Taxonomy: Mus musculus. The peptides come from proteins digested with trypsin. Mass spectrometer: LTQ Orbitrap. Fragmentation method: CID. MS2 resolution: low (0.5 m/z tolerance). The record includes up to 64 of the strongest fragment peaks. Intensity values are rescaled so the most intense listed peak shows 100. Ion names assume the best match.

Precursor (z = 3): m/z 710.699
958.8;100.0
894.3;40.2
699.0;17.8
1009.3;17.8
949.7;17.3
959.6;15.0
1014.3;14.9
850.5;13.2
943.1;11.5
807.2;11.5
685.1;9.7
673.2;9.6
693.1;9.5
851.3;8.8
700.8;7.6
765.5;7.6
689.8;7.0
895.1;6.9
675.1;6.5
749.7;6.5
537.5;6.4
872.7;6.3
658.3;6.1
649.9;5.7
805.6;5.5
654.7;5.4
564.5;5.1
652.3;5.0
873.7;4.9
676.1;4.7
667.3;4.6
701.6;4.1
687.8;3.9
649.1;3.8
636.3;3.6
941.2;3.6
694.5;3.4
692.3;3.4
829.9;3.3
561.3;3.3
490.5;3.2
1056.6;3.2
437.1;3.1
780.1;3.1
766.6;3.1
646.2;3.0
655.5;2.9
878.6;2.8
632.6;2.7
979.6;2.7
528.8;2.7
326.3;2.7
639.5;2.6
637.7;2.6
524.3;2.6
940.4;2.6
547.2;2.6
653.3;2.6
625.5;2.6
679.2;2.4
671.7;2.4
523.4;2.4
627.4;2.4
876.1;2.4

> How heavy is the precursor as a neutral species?
2129.075 Da; that is (m/z − 1.00728) times 3.

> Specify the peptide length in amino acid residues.
A total of 20 residues.

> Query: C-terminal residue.
The residue is lysine (K).

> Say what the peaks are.
958.8 y18^2+; 894.3 y17^2+; 1009.3 y19^2+; 949.7 y18-18^2+; 850.5 y16^2+; 807.2 y15^2+ or b16^2+; 685.1 y13^2+; 673.2 y19^3+; 1056.6 y9

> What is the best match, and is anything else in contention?
LTESSDEAAAVALPEEELKK
ID confidence: firm, 99%
Other possibilities: none